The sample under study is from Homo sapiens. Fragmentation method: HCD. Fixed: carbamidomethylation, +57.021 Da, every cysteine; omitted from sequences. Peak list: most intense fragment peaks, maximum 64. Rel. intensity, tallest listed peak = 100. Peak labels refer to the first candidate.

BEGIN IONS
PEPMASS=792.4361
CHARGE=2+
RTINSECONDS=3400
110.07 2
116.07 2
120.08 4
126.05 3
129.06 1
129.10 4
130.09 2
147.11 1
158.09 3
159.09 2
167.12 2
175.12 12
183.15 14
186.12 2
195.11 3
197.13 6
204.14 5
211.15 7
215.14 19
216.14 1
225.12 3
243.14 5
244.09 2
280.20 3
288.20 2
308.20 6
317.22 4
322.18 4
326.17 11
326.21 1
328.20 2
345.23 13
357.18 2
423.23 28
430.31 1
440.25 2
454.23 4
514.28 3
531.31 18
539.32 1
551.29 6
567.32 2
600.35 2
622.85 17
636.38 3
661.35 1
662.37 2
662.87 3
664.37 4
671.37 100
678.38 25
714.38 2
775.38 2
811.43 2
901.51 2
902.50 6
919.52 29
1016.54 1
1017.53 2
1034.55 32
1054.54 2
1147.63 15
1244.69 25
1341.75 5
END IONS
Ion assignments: imm(F) (120.08), y1-NH3 (158.09), imm(W) (159.09), internal PP-CO (167.12), y1 (175.12), internal LP-CO (183.15), internal PP (195.11), internal LP (211.15), a2 (215.14), b2-H2O (225.12), b2 (243.14), y2 (288.20), internal LPP (308.20), b3-H2O (322.18), internal PLD (326.17), y3-NH3 (328.20), y3 (345.23), internal LDQ (357.18), internal PPLD (423.23), internal PLDQ (454.23), y4-NH3 (514.28), y4 (531.31), internal PPLDQ (551.29), internal PLDQL (567.32), y10 2+ (622.85), y5-NH3 (661.35), y11-H2O 2+ (662.37), y11-NH3 2+ (662.87), internal PPLDQL (664.37), y11 2+ (671.37), y5 (678.38), internal PLDQLF (714.38), y7-NH3 (902.50), y7 (919.52), y8-H2O (1016.54), y8-NH3 (1017.53), y8 (1034.55), y9 (1147.63), y10 (1244.69), y11 (1341.75)
Ranked matches:
#1 ELPPLDQLFWGLR, secure
Modified residues: none | Intensity explained: 89% | Protein match: Nucleotide triphosphate diphosphatase NUDT15 (NUDT15, Q9NV35) | Taxon: Homo sapiens | Precursor neutral mass: 1582.858 Da | Order taken from the database: E1-L2, Q7-L8